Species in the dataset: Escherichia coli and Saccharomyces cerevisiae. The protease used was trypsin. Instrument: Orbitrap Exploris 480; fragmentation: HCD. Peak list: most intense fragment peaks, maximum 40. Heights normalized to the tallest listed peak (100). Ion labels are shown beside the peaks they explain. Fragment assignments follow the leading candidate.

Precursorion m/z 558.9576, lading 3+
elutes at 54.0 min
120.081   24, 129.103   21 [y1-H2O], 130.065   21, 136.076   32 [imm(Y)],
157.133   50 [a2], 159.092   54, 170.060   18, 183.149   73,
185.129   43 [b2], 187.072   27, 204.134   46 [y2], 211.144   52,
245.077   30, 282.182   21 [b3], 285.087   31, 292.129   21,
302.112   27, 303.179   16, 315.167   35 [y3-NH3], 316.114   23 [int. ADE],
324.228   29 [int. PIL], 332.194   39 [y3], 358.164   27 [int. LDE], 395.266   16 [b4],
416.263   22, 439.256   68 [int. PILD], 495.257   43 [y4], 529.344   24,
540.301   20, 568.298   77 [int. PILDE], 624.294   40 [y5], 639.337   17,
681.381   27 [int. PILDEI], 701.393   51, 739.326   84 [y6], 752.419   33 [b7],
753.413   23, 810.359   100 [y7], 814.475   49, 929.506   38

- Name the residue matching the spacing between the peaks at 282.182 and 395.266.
  With a residue mass of 113.084, leucine or isoleucine (L/I) matches the gap of 113.084.

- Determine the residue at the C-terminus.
  The residue is lysine (K).

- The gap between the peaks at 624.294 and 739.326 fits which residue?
  They sit 115.032 apart, and that matches aspartate (D) (residue mass 115.027).

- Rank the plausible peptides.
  {"IAPILDEIADEYQGK": "99%"}

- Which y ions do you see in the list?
  y2, y3, y4, y5, y6 and y7.

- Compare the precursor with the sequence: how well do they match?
  The error is -0.1 ppm, given a calculated m/z of 558.9577.

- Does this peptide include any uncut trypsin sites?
  Count: 0.